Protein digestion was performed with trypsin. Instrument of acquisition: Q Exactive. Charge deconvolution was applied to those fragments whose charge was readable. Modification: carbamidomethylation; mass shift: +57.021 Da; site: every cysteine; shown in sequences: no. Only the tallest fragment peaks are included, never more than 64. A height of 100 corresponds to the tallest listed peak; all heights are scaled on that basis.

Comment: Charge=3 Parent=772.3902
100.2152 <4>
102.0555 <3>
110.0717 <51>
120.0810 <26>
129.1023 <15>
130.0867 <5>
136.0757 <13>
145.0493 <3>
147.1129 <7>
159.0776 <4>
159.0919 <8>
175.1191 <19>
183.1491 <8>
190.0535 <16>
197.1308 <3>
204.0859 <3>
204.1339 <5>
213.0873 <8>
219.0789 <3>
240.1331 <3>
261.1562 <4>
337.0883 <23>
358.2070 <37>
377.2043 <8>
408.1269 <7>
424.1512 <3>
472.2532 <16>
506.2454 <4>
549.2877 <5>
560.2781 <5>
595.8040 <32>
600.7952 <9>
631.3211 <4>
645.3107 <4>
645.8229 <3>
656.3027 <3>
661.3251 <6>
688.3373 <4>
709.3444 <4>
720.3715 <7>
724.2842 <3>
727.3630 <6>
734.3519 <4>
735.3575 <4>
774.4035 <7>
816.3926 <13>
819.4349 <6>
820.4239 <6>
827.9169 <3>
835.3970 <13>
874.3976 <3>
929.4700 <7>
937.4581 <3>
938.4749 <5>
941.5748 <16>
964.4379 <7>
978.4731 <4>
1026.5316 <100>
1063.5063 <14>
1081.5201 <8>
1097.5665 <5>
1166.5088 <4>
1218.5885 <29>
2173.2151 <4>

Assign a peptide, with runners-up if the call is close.
[-17.0265]-QILADHLYGSHAPLQQQQER
Estimated probability: 0.99

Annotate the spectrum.
y8: 1026.5316
H immonium: 110.0717
b11: 1218.5885
y1: 175.1191
b10-H2O: 1063.5063
y6: 816.3926
Y immonium: 136.0757
b11-H2O++: 600.7952
b10: 1081.5201
y7: 929.4700
b7: 774.4035
b6: 661.3251
y9: 1097.5665
y9++: 549.2877
y4: 560.2781
y5: 688.3373
b12++: 645.3107
y14++: 827.9169
a2: 197.1308
E immonium: 102.0555

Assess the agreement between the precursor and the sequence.
The error is +1.4 ppm relative to the theoretical m/z of 772.3891.

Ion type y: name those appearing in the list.
y1, y4, y5, y6, y7, y8, y9 and y14.